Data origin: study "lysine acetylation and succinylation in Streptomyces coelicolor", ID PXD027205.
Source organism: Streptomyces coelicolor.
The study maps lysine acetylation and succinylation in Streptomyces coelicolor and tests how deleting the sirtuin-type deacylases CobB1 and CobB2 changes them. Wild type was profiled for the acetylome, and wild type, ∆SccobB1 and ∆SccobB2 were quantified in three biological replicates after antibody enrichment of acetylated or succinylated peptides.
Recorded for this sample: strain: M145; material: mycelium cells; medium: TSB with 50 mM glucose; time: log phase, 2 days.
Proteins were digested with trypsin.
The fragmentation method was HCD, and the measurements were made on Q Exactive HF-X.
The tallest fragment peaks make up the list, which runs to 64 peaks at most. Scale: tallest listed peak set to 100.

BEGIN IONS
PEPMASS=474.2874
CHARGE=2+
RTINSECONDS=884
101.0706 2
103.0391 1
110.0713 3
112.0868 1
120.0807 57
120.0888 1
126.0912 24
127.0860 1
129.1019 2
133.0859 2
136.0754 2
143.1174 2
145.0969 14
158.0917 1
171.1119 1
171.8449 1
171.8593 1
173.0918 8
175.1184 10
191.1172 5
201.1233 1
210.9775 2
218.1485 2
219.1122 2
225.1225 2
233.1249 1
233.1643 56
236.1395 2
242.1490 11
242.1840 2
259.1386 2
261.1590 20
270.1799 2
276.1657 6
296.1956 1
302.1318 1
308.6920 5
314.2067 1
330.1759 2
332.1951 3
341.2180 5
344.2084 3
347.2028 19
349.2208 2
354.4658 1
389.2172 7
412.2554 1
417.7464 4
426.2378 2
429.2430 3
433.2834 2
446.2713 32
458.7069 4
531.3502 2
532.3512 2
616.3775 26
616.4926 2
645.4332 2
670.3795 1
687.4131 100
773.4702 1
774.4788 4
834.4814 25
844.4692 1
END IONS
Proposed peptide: LFAK(ac)VATR
Confidence: 99%
Alternatives: none
Modified residues: acetylation on K4
Monoisotopic mass: 946.5600 Da
Precursor error: +0.3 ppm
Intensity explained: 89%
Cleavages seen: 7 of 7
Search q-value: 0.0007
Source protein: Cystathionine gamma-synthase (metB, Q9EWF9)
Position in protein: 115-122
Organism: Streptomyces coelicolor
Neutral mass: 946.560 Da
Fragment assignments: imm(R-NH3) 112.0868 | imm(F) 120.0807 | imm(K(ac)-NH3) 126.0912 | imm(K(ac)) 143.1174 | int(AT-CO) 145.0969 | y1-NH3 158.0917 | int(VA) 171.1119 | int(AT) 173.0918 | y1 175.1184 | int(FA-CO) 191.1172 | int(FA) 219.1122 | a2 233.1643 | int(AK(ac)) 242.1490 | int(K(ac)V-CO) 242.1840 | y2-NH3 259.1386 | b2 261.1590 | int(K(ac)V) 270.1799 | y2 276.1657 | y5²⁺ 308.6920 | y3-NH3 330.1759 | b3 332.1951 | int(AK(ac)V) 341.2180 | y6²⁺ 344.2084 | y3 347.2028 | int(FAK(ac)) 389.2172 | int(AK(ac)VA) 412.2554 | y7²⁺ 417.7464 | y4-NH3 429.2430 | y4 446.2713 | y5 616.3775 | y6 687.4131 | y7 834.4814